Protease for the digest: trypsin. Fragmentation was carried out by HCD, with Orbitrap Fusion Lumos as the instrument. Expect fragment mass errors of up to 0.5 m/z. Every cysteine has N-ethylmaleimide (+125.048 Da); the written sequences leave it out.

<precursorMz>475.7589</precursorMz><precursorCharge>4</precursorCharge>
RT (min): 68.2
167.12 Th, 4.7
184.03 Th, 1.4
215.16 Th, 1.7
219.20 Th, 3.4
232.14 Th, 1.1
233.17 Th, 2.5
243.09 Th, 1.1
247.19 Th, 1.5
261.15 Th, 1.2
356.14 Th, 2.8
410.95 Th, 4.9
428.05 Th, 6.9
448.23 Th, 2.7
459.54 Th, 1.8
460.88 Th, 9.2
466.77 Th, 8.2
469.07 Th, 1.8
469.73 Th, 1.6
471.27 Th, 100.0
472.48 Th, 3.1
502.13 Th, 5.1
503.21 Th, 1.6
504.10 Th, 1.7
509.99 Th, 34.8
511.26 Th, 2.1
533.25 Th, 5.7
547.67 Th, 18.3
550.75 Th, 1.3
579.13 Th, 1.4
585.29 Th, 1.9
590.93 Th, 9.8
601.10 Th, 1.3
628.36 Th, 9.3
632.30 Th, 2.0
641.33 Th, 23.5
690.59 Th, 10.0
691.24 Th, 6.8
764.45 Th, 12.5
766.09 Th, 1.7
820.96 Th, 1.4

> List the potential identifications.
QMIFVTDKGRYLPFGK (confidence 0.99)

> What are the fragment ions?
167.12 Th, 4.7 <none>
184.03 Th, 1.4 <none>
215.16 Th, 1.7 <none>
219.20 Th, 3.4 <none>
232.14 Th, 1.1 <none>
233.17 Th, 2.5 <none>
243.09 Th, 1.1 <none>
247.19 Th, 1.5 <none>
261.15 Th, 1.2 <none>
356.14 Th, 2.8 <none>
410.95 Th, 4.9 <none>
428.05 Th, 6.9 <y11³⁺>
448.23 Th, 2.7 <y4>
459.54 Th, 1.8 <none>
460.88 Th, 9.2 <y8-NH3²⁺ or y12³⁺>
466.77 Th, 8.2 <none>
469.07 Th, 1.8 <none>
469.73 Th, 1.6 <none>
471.27 Th, 100.0 <prec-H2O⁴⁺>
472.48 Th, 3.1 <none>
502.13 Th, 5.1 <none>
503.21 Th, 1.6 <none>
504.10 Th, 1.7 <none>
509.99 Th, 34.8 <y13³⁺>
511.26 Th, 2.1 <none>
533.25 Th, 5.7 <y9²⁺>
547.67 Th, 18.3 <y14³⁺>
550.75 Th, 1.3 <none>
579.13 Th, 1.4 <none>
585.29 Th, 1.9 <none>
590.93 Th, 9.8 <y10²⁺>
601.10 Th, 1.3 <none>
628.36 Th, 9.3 <none>
632.30 Th, 2.0 <none>
641.33 Th, 23.5 <y11²⁺>
690.59 Th, 10.0 <y12²⁺>
691.24 Th, 6.8 <none>
764.45 Th, 12.5 <y13²⁺>
766.09 Th, 1.7 <none>
820.96 Th, 1.4 <none>

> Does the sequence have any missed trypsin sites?
2 in total, after K8 and R10.